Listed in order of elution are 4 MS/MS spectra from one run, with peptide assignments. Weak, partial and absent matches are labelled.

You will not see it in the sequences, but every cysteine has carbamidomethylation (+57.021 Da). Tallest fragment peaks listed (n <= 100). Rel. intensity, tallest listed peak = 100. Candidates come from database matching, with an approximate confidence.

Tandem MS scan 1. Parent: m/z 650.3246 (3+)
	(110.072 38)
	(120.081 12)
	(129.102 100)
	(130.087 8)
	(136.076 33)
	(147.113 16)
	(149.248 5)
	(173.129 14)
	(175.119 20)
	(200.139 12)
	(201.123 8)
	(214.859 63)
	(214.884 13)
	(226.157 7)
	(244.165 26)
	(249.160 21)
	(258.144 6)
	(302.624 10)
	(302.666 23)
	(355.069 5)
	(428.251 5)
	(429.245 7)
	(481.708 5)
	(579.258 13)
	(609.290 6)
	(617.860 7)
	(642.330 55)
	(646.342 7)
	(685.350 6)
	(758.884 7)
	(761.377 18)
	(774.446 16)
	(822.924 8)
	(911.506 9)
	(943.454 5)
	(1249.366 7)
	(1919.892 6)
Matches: {"DGMKFPDM[Oxidation]VHAFKPSPK with an M+1 precursor": "99%"}
Explained peaks: 147.11 y1; 244.17 y2; 428.25 y4; 774.45 y7; 911.51 y8; 685.35 y12++; 758.88 y13++; 822.92 y14++; 579.26 b5; 129.10 y1-H2O; 130.09 y1-NH3; 110.07 immonium H; 120.08 immonium F

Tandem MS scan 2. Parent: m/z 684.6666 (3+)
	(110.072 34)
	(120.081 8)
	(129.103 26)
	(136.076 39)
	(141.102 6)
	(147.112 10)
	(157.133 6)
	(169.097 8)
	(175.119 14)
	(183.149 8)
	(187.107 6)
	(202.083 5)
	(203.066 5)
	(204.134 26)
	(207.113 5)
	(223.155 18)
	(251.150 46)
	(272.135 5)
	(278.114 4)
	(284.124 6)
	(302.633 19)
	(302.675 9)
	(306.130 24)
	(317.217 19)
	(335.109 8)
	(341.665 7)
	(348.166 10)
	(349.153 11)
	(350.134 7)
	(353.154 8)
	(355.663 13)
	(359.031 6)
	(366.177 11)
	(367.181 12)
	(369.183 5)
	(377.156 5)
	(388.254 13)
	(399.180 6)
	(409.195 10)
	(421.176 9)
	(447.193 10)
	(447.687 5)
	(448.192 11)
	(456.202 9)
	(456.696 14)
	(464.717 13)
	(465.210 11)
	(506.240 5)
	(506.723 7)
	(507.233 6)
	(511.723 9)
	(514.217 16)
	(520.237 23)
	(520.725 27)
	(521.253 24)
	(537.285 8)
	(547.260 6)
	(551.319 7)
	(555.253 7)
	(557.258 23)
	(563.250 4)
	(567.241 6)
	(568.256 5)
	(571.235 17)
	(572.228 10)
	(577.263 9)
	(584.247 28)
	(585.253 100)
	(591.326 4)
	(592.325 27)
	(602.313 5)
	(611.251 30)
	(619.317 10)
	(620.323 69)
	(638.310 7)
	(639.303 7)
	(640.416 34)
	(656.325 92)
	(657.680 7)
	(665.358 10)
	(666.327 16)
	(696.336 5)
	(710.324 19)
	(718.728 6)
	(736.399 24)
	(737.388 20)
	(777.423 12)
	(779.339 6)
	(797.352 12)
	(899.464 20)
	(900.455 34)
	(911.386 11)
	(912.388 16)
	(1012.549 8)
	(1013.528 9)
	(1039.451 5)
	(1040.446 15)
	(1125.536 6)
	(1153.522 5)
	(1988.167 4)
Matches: {"RDHSDVSN[Deamidated]QLYANYAIGK": "75%", "RDHSDVSNQ[Deamidated]LYANYAIGK": "25%"}
Same sequence; the site is what is uncertain.
Explained peaks for the first candidate: 147.11 y1; 204.13 y2; 317.22 y3; 388.25 y4; 551.32 y5; 665.36 y6; 736.40 y7; 899.46 y8; 1012.55 y9; 272.14 b2; 409.20 b3; 611.25 b5; 306.13 b5++; 710.32 b6; 355.66 b6++; 797.35 b7; 399.18 b7++; 912.39 b8; 456.70 b8++; 1040.45 b9; 520.73 b9++; 1153.52 b10; 577.26 b10++; 129.10 y1-H2O; 187.11 y2-NH3; 779.34 b7-H2O; 447.69 b8-H2O++; 511.72 b9-H2O++; 568.26 b10-H2O++; 520.24 internal N[Deamidated]QLY; 110.07 immonium H; 136.08 immonium Y

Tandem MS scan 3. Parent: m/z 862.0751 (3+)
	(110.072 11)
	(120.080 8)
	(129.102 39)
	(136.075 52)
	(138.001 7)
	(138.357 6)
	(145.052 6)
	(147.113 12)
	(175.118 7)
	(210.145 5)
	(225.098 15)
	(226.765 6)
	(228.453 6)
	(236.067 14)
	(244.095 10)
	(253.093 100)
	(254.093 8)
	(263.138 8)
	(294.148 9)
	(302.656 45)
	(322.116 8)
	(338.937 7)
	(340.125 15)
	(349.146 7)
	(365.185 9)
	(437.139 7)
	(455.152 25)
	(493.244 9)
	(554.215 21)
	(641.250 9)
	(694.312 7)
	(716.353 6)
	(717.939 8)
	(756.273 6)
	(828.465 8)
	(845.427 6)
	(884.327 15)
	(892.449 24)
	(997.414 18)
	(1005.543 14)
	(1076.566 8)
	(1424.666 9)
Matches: {"DHSDVSN[Deamidated]QLYANYAIGKDVQAM[Oxidation]K": "85%", "DHSDVSNQ[Deamidated]LYANYAIGKDVQAM[Oxidation]K": "10%"}
Same sequence; the site is what is uncertain.
Explained peaks for the first candidate: 147.11 y1; 294.15 y2; 365.19 y3; 493.24 y4; 892.45 y8; 1005.54 y9; 1076.57 y10; 253.09 b2; 340.13 b3; 455.15 b4; 554.22 b5; 641.25 b6; 756.27 b7; 884.33 b8; 997.41 b9; 129.10 y1-H2O; 322.12 b3-H2O; 437.14 b4-H2O; 225.10 a2; 244.10 internal N[Deamidated]Q; 110.07 immonium H; 136.08 immonium Y

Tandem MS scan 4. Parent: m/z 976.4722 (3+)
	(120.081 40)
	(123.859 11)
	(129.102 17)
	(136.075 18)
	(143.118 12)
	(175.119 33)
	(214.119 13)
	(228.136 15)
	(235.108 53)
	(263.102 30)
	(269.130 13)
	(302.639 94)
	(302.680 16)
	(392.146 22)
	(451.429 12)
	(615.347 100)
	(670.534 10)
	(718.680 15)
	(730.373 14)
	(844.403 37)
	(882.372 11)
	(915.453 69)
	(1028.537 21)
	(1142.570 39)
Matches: {"DFEENGSM[Oxidation]ERVTLFLNLANDPTIER with an M+1 precursor": "80%", "DFEEN[Deamidated]GSM[Oxidation]ERVTLFLNLANDPTIER": "10%"}
The 1 Da shift has two readings: isotope or deamidation.
Explained peaks for the first candidate: 175.12 y1; 615.35 y5; 730.37 y6; 915.45 y8; 1028.54 y9; 1142.57 y10; 263.10 b2; 392.15 b3; 235.11 a2; 228.14 internal LN; 120.08 immonium F

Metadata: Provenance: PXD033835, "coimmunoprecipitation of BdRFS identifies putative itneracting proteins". Derived from Brachypodium distachyon. The study looks for proteins that interact with the Brachypodium distachyon Regulator of Stress and Flowering protein (BdRFS) in healthy leaf tissue. An N-terminally His-SUMO-tagged BdRFS, truncated by its first 45 residues to make it soluble, was used as bait for co-immunoprecipitation, and the eluted proteins were identified by LC-MS/MS. The digesting enzyme was trypsin. Setup: Q Exactive HF, HCD.